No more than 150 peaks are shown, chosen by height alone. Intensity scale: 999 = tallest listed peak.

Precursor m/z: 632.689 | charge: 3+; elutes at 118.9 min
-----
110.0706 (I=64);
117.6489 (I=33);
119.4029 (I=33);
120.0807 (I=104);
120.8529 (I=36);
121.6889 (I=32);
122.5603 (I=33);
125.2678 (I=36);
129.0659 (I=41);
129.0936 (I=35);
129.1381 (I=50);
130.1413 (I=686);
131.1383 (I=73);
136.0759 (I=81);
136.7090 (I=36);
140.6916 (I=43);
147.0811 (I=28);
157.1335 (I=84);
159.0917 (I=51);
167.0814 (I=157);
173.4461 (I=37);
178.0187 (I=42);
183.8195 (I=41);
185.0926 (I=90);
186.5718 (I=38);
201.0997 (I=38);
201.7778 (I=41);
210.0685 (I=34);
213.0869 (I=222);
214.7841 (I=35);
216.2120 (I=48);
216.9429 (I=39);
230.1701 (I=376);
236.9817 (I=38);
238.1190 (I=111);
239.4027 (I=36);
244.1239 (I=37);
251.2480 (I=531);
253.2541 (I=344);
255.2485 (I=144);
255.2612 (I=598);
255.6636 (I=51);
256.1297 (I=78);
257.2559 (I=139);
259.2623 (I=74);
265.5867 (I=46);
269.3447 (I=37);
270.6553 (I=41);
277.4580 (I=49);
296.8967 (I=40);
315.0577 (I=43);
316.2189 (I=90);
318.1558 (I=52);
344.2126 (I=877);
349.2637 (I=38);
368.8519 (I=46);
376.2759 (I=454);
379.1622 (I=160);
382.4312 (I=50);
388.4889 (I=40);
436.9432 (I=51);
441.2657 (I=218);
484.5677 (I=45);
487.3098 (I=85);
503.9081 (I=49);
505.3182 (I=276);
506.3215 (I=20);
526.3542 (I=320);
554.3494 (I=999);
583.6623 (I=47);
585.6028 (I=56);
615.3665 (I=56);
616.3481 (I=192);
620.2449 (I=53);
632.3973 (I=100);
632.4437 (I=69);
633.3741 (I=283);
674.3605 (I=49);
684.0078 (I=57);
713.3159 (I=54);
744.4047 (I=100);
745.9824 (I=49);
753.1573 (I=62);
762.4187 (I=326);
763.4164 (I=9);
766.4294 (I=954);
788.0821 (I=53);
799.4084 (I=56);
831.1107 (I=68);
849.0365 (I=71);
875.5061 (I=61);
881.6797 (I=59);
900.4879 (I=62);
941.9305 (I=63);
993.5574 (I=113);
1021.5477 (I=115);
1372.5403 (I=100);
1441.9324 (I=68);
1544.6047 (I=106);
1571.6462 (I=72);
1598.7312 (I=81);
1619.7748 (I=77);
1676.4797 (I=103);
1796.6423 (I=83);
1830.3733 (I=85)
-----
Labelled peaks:
tag reporter: 129.1381
tag reporter: 130.1413
tag reporter: 131.1383
int. PS-H2O: 167.0814
int. PS: 185.0926
int. PD: 213.0869
tag ion: 230.1701
int. PSA-H2O: 238.1190
int. PSA: 256.1297
a(1): 316.2189
b(1): 344.2126
y(1): 376.2759
b(2): 441.2657
y(2)-H2O: 487.3098
y(2): 505.3182
y(2) M+1: 506.3215
a(3): 526.3542
b(3): 554.3494
y(3)-H2O: 615.3665
y(3)-NH3: 616.3481
y(4)-H2O: 744.4047
y(4): 762.4187
y(4) M+1: 763.4164
b(5): 766.4294
y(5): 875.5061
a(8): 993.5574
b(8): 1021.5477
Rank 1: (tmt)-NPLPDPSAIEQEK(tmt)
Posterior probability: 0.99
Runners-up: none
Mods: a TMT 6/10/11-plex tag on the N-terminus and a TMT 6/10/11-plex tag on K13
Chemical formula: C78[13C]8H140N18[15N]2O27
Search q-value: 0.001
Protein match: Thymosin beta (MGAL_10B004180, A0A8B6DGC1)
Precursor neutral mass: 1895.045 Da
Stretches of unproven order: P4-D5, P6-A8, E10-Q11

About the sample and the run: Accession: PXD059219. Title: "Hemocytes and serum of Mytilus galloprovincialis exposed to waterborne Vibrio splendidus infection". The sample analysed here came from Mytilus galloprovincialis. Recorded for this sample: run type: fraction series; material: hemocytes; tmt mix: 5 control and 5 Vibrio splendidus infected pools; fraction: high pH fraction 4. Proteins were digested with trypsin. Acquisition instrument: LTQ Orbitrap Elite.